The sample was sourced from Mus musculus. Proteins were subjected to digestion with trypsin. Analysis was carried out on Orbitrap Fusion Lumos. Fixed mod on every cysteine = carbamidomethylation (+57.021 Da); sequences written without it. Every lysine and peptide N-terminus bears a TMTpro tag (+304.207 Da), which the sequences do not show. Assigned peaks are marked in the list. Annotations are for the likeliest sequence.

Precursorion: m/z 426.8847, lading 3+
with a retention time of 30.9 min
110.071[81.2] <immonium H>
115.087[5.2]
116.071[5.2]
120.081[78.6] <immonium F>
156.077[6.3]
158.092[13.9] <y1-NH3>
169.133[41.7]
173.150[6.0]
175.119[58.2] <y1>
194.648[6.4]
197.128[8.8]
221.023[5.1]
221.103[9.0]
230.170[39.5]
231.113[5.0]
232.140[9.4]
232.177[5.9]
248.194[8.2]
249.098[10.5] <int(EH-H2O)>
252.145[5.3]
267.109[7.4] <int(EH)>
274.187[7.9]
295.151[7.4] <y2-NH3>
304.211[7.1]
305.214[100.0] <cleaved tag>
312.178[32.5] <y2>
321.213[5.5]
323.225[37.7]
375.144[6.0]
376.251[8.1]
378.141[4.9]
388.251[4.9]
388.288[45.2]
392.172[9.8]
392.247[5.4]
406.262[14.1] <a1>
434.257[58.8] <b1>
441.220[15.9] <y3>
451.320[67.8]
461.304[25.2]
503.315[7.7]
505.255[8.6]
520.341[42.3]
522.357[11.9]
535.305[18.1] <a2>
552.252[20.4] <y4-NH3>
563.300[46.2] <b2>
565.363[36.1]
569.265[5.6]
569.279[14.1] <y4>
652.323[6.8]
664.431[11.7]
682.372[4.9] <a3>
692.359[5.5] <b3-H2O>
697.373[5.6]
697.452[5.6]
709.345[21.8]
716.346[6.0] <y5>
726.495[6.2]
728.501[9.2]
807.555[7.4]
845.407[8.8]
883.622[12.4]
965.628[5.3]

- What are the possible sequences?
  {"EEFQEHR": "99%"}

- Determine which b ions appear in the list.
  b1 and b2.

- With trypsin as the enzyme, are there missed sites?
  No.

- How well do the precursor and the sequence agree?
  Calculated m/z 426.8848 implies an error of -0.2 ppm.